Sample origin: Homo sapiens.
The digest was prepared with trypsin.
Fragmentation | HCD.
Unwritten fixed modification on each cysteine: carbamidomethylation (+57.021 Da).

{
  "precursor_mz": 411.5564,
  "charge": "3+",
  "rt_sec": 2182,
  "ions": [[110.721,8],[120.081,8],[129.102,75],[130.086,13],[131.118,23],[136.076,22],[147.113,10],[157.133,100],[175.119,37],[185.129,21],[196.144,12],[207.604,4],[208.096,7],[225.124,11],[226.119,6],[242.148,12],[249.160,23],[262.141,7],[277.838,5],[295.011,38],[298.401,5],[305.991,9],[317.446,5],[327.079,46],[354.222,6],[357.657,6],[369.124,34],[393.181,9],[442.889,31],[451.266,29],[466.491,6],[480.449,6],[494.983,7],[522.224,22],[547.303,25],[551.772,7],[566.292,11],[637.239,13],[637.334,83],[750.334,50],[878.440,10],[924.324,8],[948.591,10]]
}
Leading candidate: LQIKIDEMDK
Reliability: 99%
Alternatives: none
Elemental formula: C53H93N13O18S | Calculated mass: 1231.6482 Da | Explained intensity: 26% | Organism: Homo sapiens | Neutral mass: 1231.647 Da
Matched peaks: 129.10 is y1-H2O, 130.09 is y1-NH3, 147.11 is y1, 225.12 is b2-NH3, 242.15 is b2, 262.14 is y2, 393.18 is y3, 522.22 is y4, 551.77 is y9-NH3^2+, 750.33 is y6, 878.44 is y7